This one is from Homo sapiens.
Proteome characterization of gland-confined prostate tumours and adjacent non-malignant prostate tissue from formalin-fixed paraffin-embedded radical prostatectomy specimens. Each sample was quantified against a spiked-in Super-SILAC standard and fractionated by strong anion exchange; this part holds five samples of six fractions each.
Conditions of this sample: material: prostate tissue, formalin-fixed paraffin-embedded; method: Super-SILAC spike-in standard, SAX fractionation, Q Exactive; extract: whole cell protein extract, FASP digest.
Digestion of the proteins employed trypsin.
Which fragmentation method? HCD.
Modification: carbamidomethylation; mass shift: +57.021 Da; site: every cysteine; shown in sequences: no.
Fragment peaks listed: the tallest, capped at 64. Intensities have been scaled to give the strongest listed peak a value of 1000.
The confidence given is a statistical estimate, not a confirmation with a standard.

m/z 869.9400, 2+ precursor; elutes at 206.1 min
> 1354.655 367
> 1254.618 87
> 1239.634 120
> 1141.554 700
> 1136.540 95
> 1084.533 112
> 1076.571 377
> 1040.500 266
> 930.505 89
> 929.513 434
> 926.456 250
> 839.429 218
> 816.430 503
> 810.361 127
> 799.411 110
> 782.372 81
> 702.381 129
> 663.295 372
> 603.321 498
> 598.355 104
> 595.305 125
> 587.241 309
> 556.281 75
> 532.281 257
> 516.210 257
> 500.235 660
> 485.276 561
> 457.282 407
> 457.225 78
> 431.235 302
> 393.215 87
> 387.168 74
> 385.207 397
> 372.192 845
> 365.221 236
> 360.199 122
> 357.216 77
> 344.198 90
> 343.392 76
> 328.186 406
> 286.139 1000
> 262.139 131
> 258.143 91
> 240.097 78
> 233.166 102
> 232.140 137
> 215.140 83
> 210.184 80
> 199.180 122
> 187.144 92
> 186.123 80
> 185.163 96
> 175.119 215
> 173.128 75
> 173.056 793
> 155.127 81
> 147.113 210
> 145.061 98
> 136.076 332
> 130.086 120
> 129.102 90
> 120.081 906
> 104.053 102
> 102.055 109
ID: (carb)-ELVDYFLNVATAQGR, high, 99%
Mods: carbamylation on the N-terminus | Chemical formula: C77H119N21O25 | Bond coverage: 14 of 14 | Taxon: Homo sapiens | Order taken from the database: none
Interpreted peaks:
immonium E: 102.06
immonium F: 120.08
immonium Y: 136.08
a1: 145.06
b1: 173.06
y1: 175.12
y2: 232.14
a2: 258.14
b2: 286.14
internal LVD: 328.19
a3: 357.22
y3: 360.20
b3: 385.21
y4: 431.24
b4: 500.24
y5: 532.28
y6: 603.32
b5: 663.30
y7: 702.38
a6: 782.37
y8-NH3: 799.41
b6: 810.36
y8: 816.43
y9: 929.51
y10: 1076.57
b9: 1136.54
y11: 1239.63
y12: 1354.66